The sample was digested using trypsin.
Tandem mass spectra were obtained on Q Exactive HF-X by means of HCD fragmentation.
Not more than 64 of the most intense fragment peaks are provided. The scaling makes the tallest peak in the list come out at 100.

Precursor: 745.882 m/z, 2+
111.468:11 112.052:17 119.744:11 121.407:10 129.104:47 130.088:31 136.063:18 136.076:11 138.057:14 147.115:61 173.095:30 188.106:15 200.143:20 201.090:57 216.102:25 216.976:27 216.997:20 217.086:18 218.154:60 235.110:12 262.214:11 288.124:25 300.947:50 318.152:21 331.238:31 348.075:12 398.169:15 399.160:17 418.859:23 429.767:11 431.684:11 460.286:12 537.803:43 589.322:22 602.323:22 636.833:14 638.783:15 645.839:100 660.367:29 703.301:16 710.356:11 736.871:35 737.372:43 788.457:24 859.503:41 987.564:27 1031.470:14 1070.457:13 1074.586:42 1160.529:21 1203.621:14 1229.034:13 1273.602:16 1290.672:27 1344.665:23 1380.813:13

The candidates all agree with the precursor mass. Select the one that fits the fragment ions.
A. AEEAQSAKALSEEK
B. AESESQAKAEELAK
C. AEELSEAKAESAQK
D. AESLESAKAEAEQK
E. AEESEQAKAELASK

Select B (AESESQAKAEELAK). How many b and y ions does each candidate match? 5 for A, 22 for B, 5 for C, 8 for D and 7 for E.

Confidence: very high, 99%
Assigned peaks: 129.104 = y1-H2O, 130.088 = y1-NH3, 147.115 = y1, 173.095 = a2, 188.106 = internal SQ-CO, 200.143 = y2-H2O, 201.090 = b2, 216.102 = internal SQ, 217.086 = internal ES, 218.154 = y2, 288.124 = b3, 331.238 = y3, 399.160 = b4-H2O, 460.286 = y4, 537.803 = y10(2+), 589.322 = y5, 602.323 = y11(2+), 636.833 = y12-H2O(2+), 645.839 = y12(2+), 660.367 = y6, 703.301 = b7, 710.356 = y13(2+), 736.871 = parent-H2O(2+), 737.372 = parent-NH3(2+), 788.457 = y7, 859.503 = y8, 987.564 = y9, 1031.470 = b10, 1074.586 = y10, 1160.529 = b11, 1203.621 = y11, 1273.602 = b12, 1290.672 = y12, 1344.665 = b13